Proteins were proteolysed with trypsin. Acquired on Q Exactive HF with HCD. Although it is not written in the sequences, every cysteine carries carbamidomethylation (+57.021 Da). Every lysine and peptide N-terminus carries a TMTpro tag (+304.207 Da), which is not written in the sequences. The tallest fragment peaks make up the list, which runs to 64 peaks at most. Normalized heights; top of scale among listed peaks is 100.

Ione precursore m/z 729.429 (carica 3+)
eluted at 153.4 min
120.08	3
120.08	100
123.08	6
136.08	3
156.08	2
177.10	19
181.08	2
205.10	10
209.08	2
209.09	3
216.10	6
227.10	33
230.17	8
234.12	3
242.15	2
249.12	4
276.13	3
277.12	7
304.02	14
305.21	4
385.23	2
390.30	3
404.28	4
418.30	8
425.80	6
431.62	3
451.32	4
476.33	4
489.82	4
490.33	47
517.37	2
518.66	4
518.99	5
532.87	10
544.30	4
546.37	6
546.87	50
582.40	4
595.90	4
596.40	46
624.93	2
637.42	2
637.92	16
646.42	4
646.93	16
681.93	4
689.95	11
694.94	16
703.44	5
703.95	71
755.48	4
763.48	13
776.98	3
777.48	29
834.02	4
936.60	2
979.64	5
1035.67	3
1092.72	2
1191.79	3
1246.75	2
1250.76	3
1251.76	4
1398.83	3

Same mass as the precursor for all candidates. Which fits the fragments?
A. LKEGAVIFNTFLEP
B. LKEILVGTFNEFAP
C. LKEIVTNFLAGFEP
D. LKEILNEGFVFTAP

LKEIVTNFLAGFEP, choice C.

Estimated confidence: 99%
Peak labels:
m/z 120.08: F immonium
m/z 177.10: internal GF-CO
m/z 205.10: internal GF
m/z 216.10: internal TN
m/z 227.10: y2-H2O
m/z 242.15: internal LAG
m/z 249.12: internal FE-CO
m/z 276.13: internal AGF
m/z 277.12: internal FE
m/z 305.21: intact tag
m/z 390.30: a1
m/z 418.30: b1
m/z 425.80: b2 2+
m/z 490.33: b3 2+
m/z 546.87: b4 2+
m/z 596.40: b5 2+
m/z 637.92: b6-H2O 2+
m/z 646.93: b6 2+
m/z 694.94: b7-H2O 2+
m/z 703.95: b7 2+
m/z 777.48: b8 2+
m/z 834.02: b9 2+
m/z 979.64: b3
m/z 1092.72: b4
m/z 1191.79: b5